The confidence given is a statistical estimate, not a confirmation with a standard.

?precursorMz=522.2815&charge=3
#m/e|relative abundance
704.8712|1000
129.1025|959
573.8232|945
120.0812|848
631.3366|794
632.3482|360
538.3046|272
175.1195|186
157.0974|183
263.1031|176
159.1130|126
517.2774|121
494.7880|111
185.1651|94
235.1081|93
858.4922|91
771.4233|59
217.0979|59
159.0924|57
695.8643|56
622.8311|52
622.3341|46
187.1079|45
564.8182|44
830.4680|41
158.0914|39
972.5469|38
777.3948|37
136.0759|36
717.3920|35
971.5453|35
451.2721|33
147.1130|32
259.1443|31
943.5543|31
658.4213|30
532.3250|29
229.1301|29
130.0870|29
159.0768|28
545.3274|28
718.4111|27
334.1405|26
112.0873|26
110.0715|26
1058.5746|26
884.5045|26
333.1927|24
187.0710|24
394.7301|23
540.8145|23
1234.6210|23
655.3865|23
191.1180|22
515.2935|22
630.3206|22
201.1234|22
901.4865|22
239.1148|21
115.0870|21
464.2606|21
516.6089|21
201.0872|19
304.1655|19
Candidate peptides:
1. GVFDASSLRPAFAAR	0.99
Mods: none; Molecular formula: C70H109N21O20; Mass error: +4.4 ppm; Explained intensity: 84%; Backbone bonds with an ion: 10 of 14
Explained peaks: 112.0873 R-NH3 immonium; 120.0812 F immonium; 129.1025 a2+; 157.0974 b2+; 158.0914 y1-NH3+; 159.0768 AS internal; 175.1195 y1+; 187.0710 DA internal; 201.1234 SL internal; 229.1301 y2-NH3+; 235.1081 FD-CO internal; 263.1031 FD internal; 304.1655 b3+; 334.1405 FDA internal; 394.7301 y7++; 451.2721 y8++; 464.2606 y4+; 494.7880 y9++; 516.6089 prec-NH3+++; 538.3046 y10++; 564.8182 y11-H2O++; 573.8232 y11++; 622.3341 y12-H2O++; 622.8311 y12-H2O++ 13C; 631.3366 y12++; 632.3482 y6+; 695.8643 b14++; 704.8712 y13++; 771.4233 y7-NH3+; 884.5045 y8-NH3+; 971.5453 y9-NH3+; 972.5469 y9-NH3+ 13C; 1058.5746 y10-NH3+

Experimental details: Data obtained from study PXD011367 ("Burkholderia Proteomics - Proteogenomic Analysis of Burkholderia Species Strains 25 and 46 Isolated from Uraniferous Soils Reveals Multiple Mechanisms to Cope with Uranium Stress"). organism=Burkholderia sp. H5.7(2011). Recorded for this sample: strain: SRS-46; genome: SAMN08567954; material: cells; treatment: untreated (no uranium); dose: 0 µM uranium; time: 1 day; medium: 4 M medium with 0.04% yeast extract. The peptides result from digestion with trypsin. The spectra were recorded on Q Exactive.